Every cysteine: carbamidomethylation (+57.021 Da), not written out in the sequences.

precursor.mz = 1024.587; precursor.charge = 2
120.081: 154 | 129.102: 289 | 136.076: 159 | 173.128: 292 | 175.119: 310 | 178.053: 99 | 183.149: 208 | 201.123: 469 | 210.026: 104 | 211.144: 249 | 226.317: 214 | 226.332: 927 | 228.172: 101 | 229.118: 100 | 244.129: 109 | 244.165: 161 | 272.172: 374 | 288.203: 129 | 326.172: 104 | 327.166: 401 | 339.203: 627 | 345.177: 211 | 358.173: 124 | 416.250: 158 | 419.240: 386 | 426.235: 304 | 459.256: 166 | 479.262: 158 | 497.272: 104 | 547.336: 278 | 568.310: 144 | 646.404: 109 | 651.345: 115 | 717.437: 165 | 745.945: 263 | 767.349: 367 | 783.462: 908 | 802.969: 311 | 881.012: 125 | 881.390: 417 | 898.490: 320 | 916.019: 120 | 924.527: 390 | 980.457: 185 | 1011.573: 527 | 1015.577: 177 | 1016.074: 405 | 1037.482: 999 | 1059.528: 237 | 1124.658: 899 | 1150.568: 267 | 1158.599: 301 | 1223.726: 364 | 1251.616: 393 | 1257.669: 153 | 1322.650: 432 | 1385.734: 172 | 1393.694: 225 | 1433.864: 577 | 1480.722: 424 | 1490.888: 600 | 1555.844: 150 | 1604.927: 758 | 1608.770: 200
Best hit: TVSGVNGPLVILDHVKFPR (99%)
Chemical formula: C94H154N26O25; Explained intensity: 56%; Bonds covered: 16 of 18; Organism: Rattus norvegicus; Observed mass: 2047.159 Da
Fragment assignments: 783.462 = y6; 1124.658 = y9; 1604.927 = y14; 1490.888 = y13; 1433.864 = y12; 1011.573 = y8; 201.123 = b2; 1016.074 = prec-17^2; 327.166 = b4-18; 419.240 = y3; 272.172 = y2; 1223.726 = y10; 898.490 = y7; 802.969 = y14^2; 175.119 = y1; 426.235 = b5-18; 173.128 = a2; 547.336 = y4; 745.945 = y13^2; 211.144 = int(PL); 345.177 = b4; 183.149 = int(PL-28); 1015.577 = prec-18^2; 1385.734 = b14-17; 717.437 = y12^2; 479.262 = int(ILDH); 120.081 = F immonium; 881.012 = y16^2; 358.173 = int(SGVN); 916.019 = y17-17^2; 244.129 = int(VSG); 646.404 = y5; 228.172 = int(VK); 229.118 = int(LD)

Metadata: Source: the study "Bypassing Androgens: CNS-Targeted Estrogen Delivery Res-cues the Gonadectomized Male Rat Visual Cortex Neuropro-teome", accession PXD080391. Organism of origin: Rattus norvegicus. The sample: strain: Brown Norway; material: visual cortex. Digestion of the proteins employed trypsin. Mass spectrometer: Orbitrap Exploris 480.